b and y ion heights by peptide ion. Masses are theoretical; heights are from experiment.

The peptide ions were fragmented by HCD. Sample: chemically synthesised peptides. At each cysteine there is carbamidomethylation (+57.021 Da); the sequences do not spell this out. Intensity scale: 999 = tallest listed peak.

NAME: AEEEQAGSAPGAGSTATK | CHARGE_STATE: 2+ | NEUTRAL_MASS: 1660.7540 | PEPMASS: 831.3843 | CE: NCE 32
        MZ  Rel. Int.        ion
   147.113         26         y1
   201.087        297         b2
   248.160         50         y2
   319.198         38         y3
   330.130        173         b3
   395.209         25      y9 2+
   420.245         70         y4
   430.727          3     y10 2+
   459.172        119         b4
   507.277         49         y5
   564.299        144         y6
   587.231         70         b5
   602.302          4     y14 2+
   635.336         49         y7
   658.268         86         b6
   692.357         62         y8
   715.289         15         b7
   789.410        999         y9
   802.321         22         b8
   860.447        219        y10
   873.358         20         b9
   947.479        120        y11
  1004.501        438        y12
  1075.538        278        y13
  1098.470          1        b12
  1203.596         50        y14
  1332.639         21        y15
  1461.682          7        y16

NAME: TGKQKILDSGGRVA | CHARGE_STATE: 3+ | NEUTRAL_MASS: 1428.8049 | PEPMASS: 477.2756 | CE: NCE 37
        MZ  Rel. Int.        ion
   159.076         83         b2
   189.123         17         y2
   272.166         20      b5 2+
   273.653         18      y6 2+
   287.171         82         b3
   328.708        100      b6 2+
   345.224         13         y3
   402.246         97         y4
   415.230        202         b4
   442.764         16      b8 2+
   459.267        355         y5
   508.298         42     y10 2+
   543.325         95         b5
   546.299        999         y6
   572.328         19     y11 2+
   621.352         19     b12 2+
   636.375         24     y12 2+
   656.409         77         b6
   661.326        831         y7
   664.886         29     y13 2+
   774.410        400         y8
   887.495        155         y9
  1015.589         41        y10
  1143.648         14        y11

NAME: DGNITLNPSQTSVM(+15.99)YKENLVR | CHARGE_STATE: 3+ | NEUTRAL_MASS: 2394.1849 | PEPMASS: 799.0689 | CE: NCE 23
        MZ  Rel. Int.        ion
   173.056         61         b2
   175.119         41         y1
   287.099        604         b3
   400.183        168         b4
   501.230        138         b5
   614.314         76         b6
   627.829         37     y10 2+
   728.357         77         b7
   742.382         36     y12 2+
   785.898         66     y13 2+
   825.410         45         b8
   834.425        999     y14 2+
   891.446        714     y15 2+
   947.988        437     y16 2+
   998.512        947     y17 2+
  1055.054        130     y18 2+

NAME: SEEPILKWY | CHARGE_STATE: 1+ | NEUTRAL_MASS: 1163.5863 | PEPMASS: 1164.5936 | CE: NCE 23
        MZ  Rel. Int.        ion
   346.124         27         b3
   368.160         28         y2
   443.177         37         b4
   496.255        257         y3
   556.261        231         b5
   609.340        177         y4
   669.345        651         b6
   797.440        331         b7
   819.476        332         y6
   948.519        130         y7
   983.520        999         b8

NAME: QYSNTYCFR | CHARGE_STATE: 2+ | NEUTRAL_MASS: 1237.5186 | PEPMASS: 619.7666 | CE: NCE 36
        MZ  Rel. Int.        ion
   175.119        238         y1
   292.129         54         b2
   322.187        189         y2
   323.144         15      y4 2+
   379.161         34         b3
   482.218        500         y3
   645.281        503         y4
   746.329        391         y5
   757.315          8         b6
   860.372        279         y6
   947.404        999         y7
  1110.467        134         y8

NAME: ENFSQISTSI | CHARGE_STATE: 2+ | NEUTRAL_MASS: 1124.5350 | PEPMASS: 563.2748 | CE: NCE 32
        MZ  Rel. Int.        ion
   132.102        655         y1
   219.134        999         y2
   244.093        207         b2
   391.161         94         b3
   606.252        188         b5
   719.336        197         b6

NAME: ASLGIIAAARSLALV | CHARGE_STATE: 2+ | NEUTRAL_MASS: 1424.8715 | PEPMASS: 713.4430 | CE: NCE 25
        MZ  Rel. Int.        ion
   118.086         31         y1
   159.076         22         b2
   231.170        584         y2
   272.160         78         b3
   302.207        158         y3
   329.182        429         b4
   442.266        613         b5
   462.785         91     b10 2+
   492.814         13     y10 2+
   502.324         29         y5
   506.301        145     b11 2+
   549.356         69     y11 2+
   555.350        267         b6
   562.843        349     b12 2+
   598.362        874     b13 2+
   626.387        145         b7
   634.408         29     y13 2+
   654.904        210     b14 2+
   658.425        182         y6
   697.424        101         b8
   729.462        319         y7
   768.461         38         b9
   800.499        500         y8
   871.536        850         y9
   924.562        143        b10
   984.620        999        y10
  1011.595        105        b11
  1097.704         85        y11
  1124.679        325        b12
  1154.726        153        y12
  1195.716        654        b13
  1267.810          9        y13
  1308.800         40        b14

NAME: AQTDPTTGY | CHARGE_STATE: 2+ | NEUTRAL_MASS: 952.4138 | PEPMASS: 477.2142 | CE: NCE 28
        MZ  Rel. Int.        ion
   182.081        999         y1
   200.103        421         b2
   239.103        737         y2
   301.151         71         b3
   340.150        371         y3
   416.178        198         b4
   441.198         43         y4
   513.230         23         b5
   538.251        305         y5
   614.278        133         b6
   653.278         30         y6
   715.326        193         b7
   754.325        110         y7
   772.347        265         b8

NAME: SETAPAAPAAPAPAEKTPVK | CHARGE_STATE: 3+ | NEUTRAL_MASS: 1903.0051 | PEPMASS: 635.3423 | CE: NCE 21
        MZ  Rel. Int.        ion
   147.113          2         y1
   217.082        160         b2
   318.130        102         b3
   343.234          3         y3
   389.167        118         b4
   435.258         15      y8 2+
   444.282          2         y4
   486.219          3         b5
   519.303         17     y10 2+
   554.822          4     y11 2+
   572.377          2         y5
   628.294         19         b7
   638.867        132     y13 2+
   674.385         33     y14 2+
   709.904         27     y15 2+
   758.430        999     y16 2+
   793.949        127     y17 2+
   796.384          3         b9
   844.473        259     y18 2+
   867.421          3        b10
   869.509         10         y8
   940.546          2         y9
  1037.599         24        y10
  1108.636          2        y11
  1276.726         11        y13